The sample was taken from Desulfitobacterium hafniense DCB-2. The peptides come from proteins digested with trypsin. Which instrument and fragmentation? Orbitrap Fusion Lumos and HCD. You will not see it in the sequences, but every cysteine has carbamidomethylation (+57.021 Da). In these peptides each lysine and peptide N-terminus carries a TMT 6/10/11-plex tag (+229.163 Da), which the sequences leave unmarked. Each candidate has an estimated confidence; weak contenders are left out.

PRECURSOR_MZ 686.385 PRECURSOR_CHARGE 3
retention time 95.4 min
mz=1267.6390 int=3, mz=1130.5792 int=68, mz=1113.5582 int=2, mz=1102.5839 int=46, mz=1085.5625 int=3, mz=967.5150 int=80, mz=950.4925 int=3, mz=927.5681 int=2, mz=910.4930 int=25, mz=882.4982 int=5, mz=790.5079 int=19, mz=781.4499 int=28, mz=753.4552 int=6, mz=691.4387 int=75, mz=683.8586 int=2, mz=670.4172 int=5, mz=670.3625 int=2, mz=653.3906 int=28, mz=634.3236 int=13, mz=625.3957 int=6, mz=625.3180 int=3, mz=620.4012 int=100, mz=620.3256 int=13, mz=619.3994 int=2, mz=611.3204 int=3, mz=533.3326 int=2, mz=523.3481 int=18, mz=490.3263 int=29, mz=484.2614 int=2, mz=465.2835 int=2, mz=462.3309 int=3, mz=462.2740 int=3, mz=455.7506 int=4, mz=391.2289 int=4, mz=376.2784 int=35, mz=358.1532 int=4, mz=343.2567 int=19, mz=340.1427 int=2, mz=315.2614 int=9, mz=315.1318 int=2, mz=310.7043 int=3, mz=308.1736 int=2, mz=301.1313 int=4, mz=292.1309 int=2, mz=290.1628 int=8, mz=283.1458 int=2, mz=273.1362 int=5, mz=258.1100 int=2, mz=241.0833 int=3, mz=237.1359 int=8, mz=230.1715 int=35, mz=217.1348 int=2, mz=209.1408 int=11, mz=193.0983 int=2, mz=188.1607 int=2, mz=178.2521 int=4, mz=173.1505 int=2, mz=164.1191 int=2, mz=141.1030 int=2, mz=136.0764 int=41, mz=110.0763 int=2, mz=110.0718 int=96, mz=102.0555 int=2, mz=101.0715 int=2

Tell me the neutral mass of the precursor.
2056.133 Da, which is the difference m/z − 1.00728 multiplied by 3.

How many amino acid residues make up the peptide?
Length: 13 residues.

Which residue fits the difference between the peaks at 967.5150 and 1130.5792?
The spacing comes out at 163.0642. That corresponds to tyrosine (Y), residue mass 163.0633.

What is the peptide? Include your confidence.
IFYQEGYHVAPFK - confident, 99%

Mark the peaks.
y1 at 376.2784, y2 at 523.3481, y3 at 620.4012, y3^2+ at 310.7043, y4 at 691.4387, y5 at 790.5079, y6 at 927.5681, b1 at 343.2567, b2 at 490.3263, b3 at 653.3906, b4 at 781.4499, b5 at 910.4930, b6 at 967.5150, b7 at 1130.5792, b8 at 1267.6390, b8^2+ at 634.3236, b9^2+ at 683.8586, b6-17 at 950.4925, b7-17 at 1113.5582, b8-18^2+ at 625.3180, a1 at 315.2614, a2 at 462.3309, a3 at 625.3957, a4 at 753.4552, a5 at 882.4982, a7 at 1102.5839, HV-28 internal at 209.1408, HV internal at 237.1359, QE internal at 258.1100, YH-28 internal at 273.1362, YQ internal at 292.1309, YH internal at 301.1313, HVA internal at 308.1736, QEG internal at 315.1318, GYH internal at 358.1532, Q immonium at 101.0715, E immonium at 102.0555, H immonium at 110.0718, Y immonium at 136.0764, cleaved tag at 230.1715

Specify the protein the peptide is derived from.
Cobyric acid synthase (cobQ, B8G242), residues 31 to 43.

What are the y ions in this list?
y1, y2, y3, y4, y5 and y6.

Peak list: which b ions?
b1, b2, b3, b4, b5, b6, b7, b8 and b9.